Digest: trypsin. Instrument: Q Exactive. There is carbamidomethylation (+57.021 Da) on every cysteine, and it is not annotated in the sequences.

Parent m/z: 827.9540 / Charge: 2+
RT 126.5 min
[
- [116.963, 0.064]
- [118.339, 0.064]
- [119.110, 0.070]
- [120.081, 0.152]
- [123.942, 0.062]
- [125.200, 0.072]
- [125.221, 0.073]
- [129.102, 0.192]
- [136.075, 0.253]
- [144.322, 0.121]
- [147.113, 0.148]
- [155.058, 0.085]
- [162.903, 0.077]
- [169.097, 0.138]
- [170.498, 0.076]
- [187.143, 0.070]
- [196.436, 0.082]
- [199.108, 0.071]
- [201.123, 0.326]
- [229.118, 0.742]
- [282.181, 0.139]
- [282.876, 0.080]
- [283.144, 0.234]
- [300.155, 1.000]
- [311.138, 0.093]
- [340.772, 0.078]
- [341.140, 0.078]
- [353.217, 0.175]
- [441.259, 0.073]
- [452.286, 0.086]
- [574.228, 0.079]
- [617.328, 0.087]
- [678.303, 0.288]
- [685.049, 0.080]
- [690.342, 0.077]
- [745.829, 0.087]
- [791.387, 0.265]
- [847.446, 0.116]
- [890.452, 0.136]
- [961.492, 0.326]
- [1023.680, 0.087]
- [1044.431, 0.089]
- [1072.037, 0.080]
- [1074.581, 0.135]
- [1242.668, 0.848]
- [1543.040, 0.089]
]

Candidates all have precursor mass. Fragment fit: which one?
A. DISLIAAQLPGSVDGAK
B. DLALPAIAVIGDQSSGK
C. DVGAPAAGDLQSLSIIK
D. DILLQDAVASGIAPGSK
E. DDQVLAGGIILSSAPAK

Result: B, DLALPAIAVIGDQSSGK. b and y ions matched in the spectrum: 2 for A, 9 for B, 1 for C, 2 for D and 1 for E.

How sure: 0.99
Fragment ions: 129.102 (y1-H2O); 147.113 (y1); 169.097 (internal-PA); 201.123 (a2); 229.118 (b2); 282.181 (internal-ALP); 300.155 (b3); 353.217 (internal-ALPA); 452.286 (internal-PAIAV); 678.303 (y7); 791.387 (y8); 890.452 (y9); 961.492 (y10); 1074.581 (y11); 1242.668 (y13)